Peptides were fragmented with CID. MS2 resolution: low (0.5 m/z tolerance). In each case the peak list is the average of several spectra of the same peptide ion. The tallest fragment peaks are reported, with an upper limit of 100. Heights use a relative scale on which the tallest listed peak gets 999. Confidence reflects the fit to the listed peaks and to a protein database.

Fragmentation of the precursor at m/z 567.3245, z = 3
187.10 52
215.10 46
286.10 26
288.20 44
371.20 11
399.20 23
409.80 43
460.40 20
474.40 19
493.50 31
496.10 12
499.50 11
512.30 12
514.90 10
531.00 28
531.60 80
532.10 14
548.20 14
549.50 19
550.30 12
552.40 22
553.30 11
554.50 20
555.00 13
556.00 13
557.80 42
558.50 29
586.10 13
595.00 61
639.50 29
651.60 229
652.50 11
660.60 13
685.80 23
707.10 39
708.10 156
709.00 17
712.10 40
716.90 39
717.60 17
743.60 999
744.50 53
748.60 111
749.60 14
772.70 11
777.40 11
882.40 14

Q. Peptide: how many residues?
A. 15 residues.

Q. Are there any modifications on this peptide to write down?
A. The answer is no.

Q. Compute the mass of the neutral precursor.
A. Take the m/z, subtract 1.00728, multiply what remains by 3, and you get 1698.952 Da.

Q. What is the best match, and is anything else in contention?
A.
* TLAILQIESEKADLR, 0.99

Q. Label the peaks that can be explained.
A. {"y13++": 743.60, "y11++": 651.60, "y12++": 708.10, "y10++": 595.00, "a2": 187.10, "b2": 215.10, "y2": 288.20, "y7++": 409.80, "b13++": 707.10, "y9++": 531.00, "b3": 286.10, "b4": 399.20}

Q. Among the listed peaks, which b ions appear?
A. b2, b3, b4 and b13.

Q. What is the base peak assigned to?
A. The peak at m/z 743.60 is the ion y13++, which here means the last 13 residues (AILQIESEKADLR), charge 2+.